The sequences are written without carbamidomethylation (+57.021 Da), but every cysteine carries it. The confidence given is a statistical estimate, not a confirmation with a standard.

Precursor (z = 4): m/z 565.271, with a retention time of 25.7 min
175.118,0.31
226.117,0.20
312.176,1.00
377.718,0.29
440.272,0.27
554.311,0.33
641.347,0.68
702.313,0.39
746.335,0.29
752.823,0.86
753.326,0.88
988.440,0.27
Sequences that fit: {"GTRGESGGQTGHTYDISNKHR": "90%"}
Modified residues: none; Chemical formula: C91H144N34O34; Calculated monoisotopic mass: 2257.0584 Da; Share of listed intensity explained: 92%
Matched peaks:
175.118,0.31 <y1>
226.117,0.20 <unknown>
312.176,1.00 <y2>
377.718,0.29 <y6^2>
440.272,0.27 <y3>
554.311,0.33 <y4>
641.347,0.68 <y5>
702.313,0.39 <b8>
746.335,0.29 <unknown>
752.823,0.86 <b15^2>
753.326,0.88 <b15^2 isotope>
988.440,0.27 <b11>

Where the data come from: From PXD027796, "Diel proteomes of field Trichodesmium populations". Field populations of the nitrogen-fixing cyanobacterium Trichodesmium were sampled over a diel cycle in the subtropical Atlantic to follow day-night oscillations of the proteome. Colonies were collected in biological triplicate at several time points, and the study asks how photosynthesis and nitrogen fixation can occur together during the day. Experimental condition: organism: Trichodesmium; material: colonies of mixed morphology; setting: open ocean surface, subtropical Atlantic; extract: SDS protein extract, tryptic digest. Proteins were digested with trypsin. What were the spectra measured on? Q Exactive HF.